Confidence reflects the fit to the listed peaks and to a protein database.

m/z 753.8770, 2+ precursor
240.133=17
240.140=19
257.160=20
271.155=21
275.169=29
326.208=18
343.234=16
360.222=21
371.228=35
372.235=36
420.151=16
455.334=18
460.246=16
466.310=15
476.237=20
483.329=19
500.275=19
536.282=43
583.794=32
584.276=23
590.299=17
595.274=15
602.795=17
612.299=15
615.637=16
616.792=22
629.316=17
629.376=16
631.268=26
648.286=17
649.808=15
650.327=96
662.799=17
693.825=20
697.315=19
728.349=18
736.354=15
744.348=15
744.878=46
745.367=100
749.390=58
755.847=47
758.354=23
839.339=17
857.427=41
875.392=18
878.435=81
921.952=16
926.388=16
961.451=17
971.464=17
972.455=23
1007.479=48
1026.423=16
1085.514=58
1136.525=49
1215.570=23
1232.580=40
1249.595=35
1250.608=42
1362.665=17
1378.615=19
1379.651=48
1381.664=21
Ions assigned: 275.169 [y2 +QK] | 536.282 [y4 +NF] | 650.327 [y5 +N] | 749.390 [y6 +V] | 878.435 [y7 +E] | 1007.479 [y8 +E] | 1136.525 [y9 +E] | 1249.595 [y10 +L] | 371.228 [b3 +KEL] | 500.275 [b4 +E] | 629.316 [b5 +E] | 758.354 [b6 +E] | 857.427 [b7 +V] | 971.464 [b8 +N] | 1085.514 [b9 +N] | 1232.580 [b10 +F] | 616.792 [b10++] | 257.160 [y2-H2O] | 240.133 [b2-H2O] | 612.299 [b5-NH3] | 1215.570 [b10-NH3] | 343.234 [a3] | 744.878 [p-H2O++] | 745.367 [p-NH3++] | 1250.608 [y10 isotope]
Potential peptides: {"KELEEEVNNFQK": 0.99}
Mods: none
Elemental formula: C65H103N17O24
Error: +2.2 ppm
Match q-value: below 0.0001
Source protein: Septin-11 (SEPTIN11, Q9NVA2)
Protein positions: 386-397
Protein's organism: Homo sapiens
Observed mass: 1505.739 Da

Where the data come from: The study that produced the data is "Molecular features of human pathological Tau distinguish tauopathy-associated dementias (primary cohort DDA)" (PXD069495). The sample under study is from Homo sapiens. Sample details: material: cerebral cortex; clinical group: Alzheimer disease; extract: sarkosyl-insoluble fraction. The sample was digested using trypsin. Instrument | timsTOF Pro.